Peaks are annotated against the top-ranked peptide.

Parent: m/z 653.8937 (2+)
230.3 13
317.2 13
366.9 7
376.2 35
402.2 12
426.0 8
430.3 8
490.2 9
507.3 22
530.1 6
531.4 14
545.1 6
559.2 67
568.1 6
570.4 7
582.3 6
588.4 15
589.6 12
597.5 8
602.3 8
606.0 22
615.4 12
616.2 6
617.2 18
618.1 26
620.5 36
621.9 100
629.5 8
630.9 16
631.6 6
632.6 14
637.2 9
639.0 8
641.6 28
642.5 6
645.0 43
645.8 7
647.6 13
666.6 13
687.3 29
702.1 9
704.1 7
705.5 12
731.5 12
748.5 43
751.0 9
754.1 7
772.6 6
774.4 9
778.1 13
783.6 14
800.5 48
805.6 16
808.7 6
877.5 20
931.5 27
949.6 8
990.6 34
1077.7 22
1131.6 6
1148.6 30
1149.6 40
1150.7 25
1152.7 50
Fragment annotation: b1 317.2 | y1 376.2 | b2 430.3 | y2 507.3 | a3 531.4 | b3 559.2 | y3-H2O 602.3 | y3 620.5 | precursor-H2O²⁺ 645.0 | b4 687.3 | y4-NH3 731.5 | y4 748.5 | b5 800.5 | y5 877.5 | b6 931.5 | y6 990.6
Assignment: (+229.16)-SLEQIMK(+229.16)
Confidence in the match: probable
Not ruled out: (+229.16)-SLEQLMK(+229.16) [unlikely]
These differ only by I and L, which have the same mass.
Chemical formula: C52[13C]8H105N11[15N]2O16S
Error: -0.3 ppm
Bond coverage: 6 of 6
Neutral mass: 1305.773 Da

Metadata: Source organism: Homo sapiens. Recorded for this sample: fraction: 17. Proteolysis was carried out with trypsin. Precursors were fragmented using CID; instrument: Orbitrap Fusion Lumos. The fragment scans are low resolution (about ±0.5 m/z).